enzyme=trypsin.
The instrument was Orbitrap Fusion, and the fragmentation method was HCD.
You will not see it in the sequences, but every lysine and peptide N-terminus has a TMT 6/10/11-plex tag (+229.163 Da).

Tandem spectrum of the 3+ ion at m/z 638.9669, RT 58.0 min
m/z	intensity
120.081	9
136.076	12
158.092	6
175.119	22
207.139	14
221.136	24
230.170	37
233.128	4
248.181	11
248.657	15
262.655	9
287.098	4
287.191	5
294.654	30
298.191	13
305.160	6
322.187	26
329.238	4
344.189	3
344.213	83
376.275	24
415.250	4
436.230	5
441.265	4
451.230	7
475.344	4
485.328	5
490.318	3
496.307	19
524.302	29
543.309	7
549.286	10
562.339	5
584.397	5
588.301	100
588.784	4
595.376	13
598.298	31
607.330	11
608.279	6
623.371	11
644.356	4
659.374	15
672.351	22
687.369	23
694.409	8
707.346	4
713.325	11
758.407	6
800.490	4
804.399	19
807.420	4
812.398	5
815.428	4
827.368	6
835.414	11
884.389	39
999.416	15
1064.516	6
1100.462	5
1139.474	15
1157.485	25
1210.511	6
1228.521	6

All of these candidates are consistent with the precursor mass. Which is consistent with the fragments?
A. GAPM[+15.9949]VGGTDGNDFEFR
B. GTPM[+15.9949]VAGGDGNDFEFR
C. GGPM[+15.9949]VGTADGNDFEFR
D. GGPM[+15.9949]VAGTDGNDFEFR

D
Matching b and y ions: 13 for A, 9 for B, 14 for C and 18 for D.

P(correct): 99%
Fragment annotation:
y1 175.119
y2 322.187
y3 451.230
y4 598.298
y5 713.325
y6 827.368
y7 884.389
y8 999.416
y9 1100.462
y10 1157.485
y11 1228.521
b1 287.191
b2 344.213
b3 441.265
b4 588.301
b5 687.369
b6 758.407
b7 815.428
y1-NH3 158.092
y2-NH3 305.160
y10-H2O 1139.474
y11-H2O 1210.511
b4-CH4SO 524.302
b5-CH4SO 623.371
b6-CH4SO 694.409
a5 659.374
internal DGN 287.098
imm(F) 120.081
tag ion 230.170